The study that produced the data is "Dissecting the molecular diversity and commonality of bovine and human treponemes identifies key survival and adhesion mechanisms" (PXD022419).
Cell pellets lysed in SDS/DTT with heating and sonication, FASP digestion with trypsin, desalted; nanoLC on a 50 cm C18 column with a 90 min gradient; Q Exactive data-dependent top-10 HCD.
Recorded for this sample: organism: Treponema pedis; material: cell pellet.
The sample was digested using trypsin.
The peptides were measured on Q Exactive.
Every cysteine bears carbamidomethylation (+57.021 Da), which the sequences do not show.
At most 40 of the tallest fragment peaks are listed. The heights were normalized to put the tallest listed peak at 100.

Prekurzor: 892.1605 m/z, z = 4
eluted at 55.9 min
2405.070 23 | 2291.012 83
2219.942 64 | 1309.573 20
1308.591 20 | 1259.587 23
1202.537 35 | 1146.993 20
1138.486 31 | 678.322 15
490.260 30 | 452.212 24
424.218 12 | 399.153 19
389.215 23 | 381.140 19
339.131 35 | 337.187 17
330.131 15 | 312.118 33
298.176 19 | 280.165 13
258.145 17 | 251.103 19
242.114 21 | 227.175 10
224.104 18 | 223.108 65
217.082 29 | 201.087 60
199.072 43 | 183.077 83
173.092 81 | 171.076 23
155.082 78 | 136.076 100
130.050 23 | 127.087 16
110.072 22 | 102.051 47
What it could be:
- EAESYDGPSIIIAYSHCINHGINMTNGMTNQK | probable, 90%
Chemical formula: C150H233N43O52S3 | Calculated mass: 3564.6072 Da | Share of listed intensity explained: 79% | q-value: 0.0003 | Protein match: Pyruvate ferredoxin/flavodoxin oxidoreductase (TPE_0803, S6A867)
Fragment matches:
389.215: y3
490.260: y4
678.322: y6
1138.486: y10
1308.591: y12
2219.942: y19
2291.012: y20
1202.537: y21++
201.087: b2
330.131: b3
258.145: y2-NH3
183.077: b2-H2O
312.118: b3-H2O
399.153: b4-H2O
173.092: a2
127.087: int(GP-CO)
155.082: int(GP)
199.072: int(ES-H2O)
217.082: int(ES)
223.108: int(SY-CO)
224.104: int(GPS-H2O)
227.175: int(II)
242.114: int(GPS)
251.103: int(SY)
280.165: int(PSI-H2O)
298.176: int(PSI)
110.072: imm H
136.076: imm Y